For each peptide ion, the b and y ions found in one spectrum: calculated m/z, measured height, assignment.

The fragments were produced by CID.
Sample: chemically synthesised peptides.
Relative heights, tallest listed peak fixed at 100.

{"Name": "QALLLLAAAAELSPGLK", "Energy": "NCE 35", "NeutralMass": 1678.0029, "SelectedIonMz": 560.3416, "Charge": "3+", "m_z": [1419.821,1265.746,1253.746,1178.714,1065.630,1027.578,956.541,936.588,885.504,865.551,814.467,794.513,743.430,740.461,723.476,652.439,627.377,614.387,570.835,539.355,514.293,501.303,478.774,443.256,426.271,414.271,407.737,372.219,317.218,313.187,260.197,251.155,200.103,159.113], "I": [1,2,1,1,23,1,1,4,5,11,24,16,44,1,12,13,5,49,3,6,7,100,4,6,2,93,6,2,2,1,1,1,1,1], "label": ["b15","b13","y13","b12","b11","y11","y10","b10","y9","b9","y8","b8","y7","y15^2","b7","b6","y13^2","y6","y12^2","b5","y11^2","y5","y10^2","y9^2","b4","y4","y8^2","y7^2","y3","b3","y2","y5^2","b2","y3^2"]}

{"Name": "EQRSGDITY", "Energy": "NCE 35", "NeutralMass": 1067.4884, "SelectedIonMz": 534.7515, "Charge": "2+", "m_z": [939.453,887.422,811.394,786.374,673.290,655.293,568.261,558.263,501.242,470.230,444.215,414.210,406.201,396.213,393.691,337.149,283.129,279.635,258.108,251.124,182.081], "I": [1,49,9,70,12,22,1,2,2,1,90,8,1,10,5,1,100,1,2,1,60], "label": ["y8","b8","y7","b7","b6","y6","y5","b5","b4","y8^2","b8^2","b3","y7^2","y3","b7^2","b6^2","y2","b5^2","b2","b4^2","y1"]}

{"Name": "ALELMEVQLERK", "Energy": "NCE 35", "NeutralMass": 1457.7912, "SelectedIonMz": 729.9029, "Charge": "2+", "m_z": [1387.761,1312.693,1274.677,1156.592,1145.635,1032.551,1027.549,914.465,901.510,786.407,772.468,694.384,687.338,673.399,637.842,573.321,558.296,545.341,516.779,451.259,432.257,427.255,386.737,314.171,303.214], "I": [1,13,17,12,28,88,10,7,100,18,72,11,19,64,66,37,10,38,9,4,15,20,2,21,26], "label": ["y11","b11","y10","b10","y9","y8","b9","b8","y7","b7","y6","y11^2","b6","y5","y10^2","y9^2","b5","y4","y8^2","y7^2","y3","b4","y6^2","b3","y2"]}

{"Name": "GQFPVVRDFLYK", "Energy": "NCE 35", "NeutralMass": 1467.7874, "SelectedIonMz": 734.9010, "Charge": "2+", "m_z": [1322.689,1283.715,1159.626,1136.646,1046.542,1039.594,940.525,899.473,841.457,784.446,706.390,685.356,661.848,642.361,628.345,580.317,570.329,568.827,529.277,523.775,520.300,423.260,392.727,333.156,310.176], "I": [36,8,71,71,17,6,9,58,17,5,10,6,7,75,3,3,60,100,1,3,3,7,1,8,29], "label": ["b11","y10","b10","y9","b9","y8","y7","b8","y6","b7","y11^2","y5","b11^2","y10^2","b6","b10^2","y4","y9^2","b5","b9^2","y8^2","y3","b7^2","b3","y2"]}